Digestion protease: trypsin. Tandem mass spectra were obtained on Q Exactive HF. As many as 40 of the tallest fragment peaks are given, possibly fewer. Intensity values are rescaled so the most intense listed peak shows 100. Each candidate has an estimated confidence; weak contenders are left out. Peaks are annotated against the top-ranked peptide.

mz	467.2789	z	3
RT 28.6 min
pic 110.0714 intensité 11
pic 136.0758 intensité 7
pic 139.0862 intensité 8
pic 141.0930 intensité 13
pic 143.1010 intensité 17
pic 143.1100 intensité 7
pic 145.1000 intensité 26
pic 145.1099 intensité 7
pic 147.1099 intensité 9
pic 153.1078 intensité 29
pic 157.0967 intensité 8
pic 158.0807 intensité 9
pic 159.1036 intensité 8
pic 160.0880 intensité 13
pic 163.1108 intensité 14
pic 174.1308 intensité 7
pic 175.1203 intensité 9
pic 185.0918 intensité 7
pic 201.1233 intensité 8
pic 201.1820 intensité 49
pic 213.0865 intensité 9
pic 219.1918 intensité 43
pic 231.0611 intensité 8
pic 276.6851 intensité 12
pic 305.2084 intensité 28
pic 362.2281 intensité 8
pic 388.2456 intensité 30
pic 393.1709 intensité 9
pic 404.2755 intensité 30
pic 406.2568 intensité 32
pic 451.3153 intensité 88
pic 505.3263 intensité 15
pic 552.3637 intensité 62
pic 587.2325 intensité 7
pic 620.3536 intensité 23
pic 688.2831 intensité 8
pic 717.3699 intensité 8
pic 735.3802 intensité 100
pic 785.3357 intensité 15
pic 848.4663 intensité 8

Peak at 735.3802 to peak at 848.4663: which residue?
The step is 113.0861; leucine or isoleucine (L/I) has residue mass 113.0841 and matches it.

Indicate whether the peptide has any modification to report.
Yes, the following: an iTRAQ 8-plex tag on the N-terminus and an iTRAQ 8-plex tag on K7.

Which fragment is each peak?
451.32 -> y1+, 552.36 -> y2+, 276.69 -> y2++, 406.26 -> b1+, 505.33 -> b2+, 620.35 -> b3+, 735.38 -> b4+, 848.47 -> b5+, 717.37 -> b4-H2O+, 231.06 -> internal DD

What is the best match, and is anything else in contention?
(itraq8)-TVDDLTK(itraq8) (confident)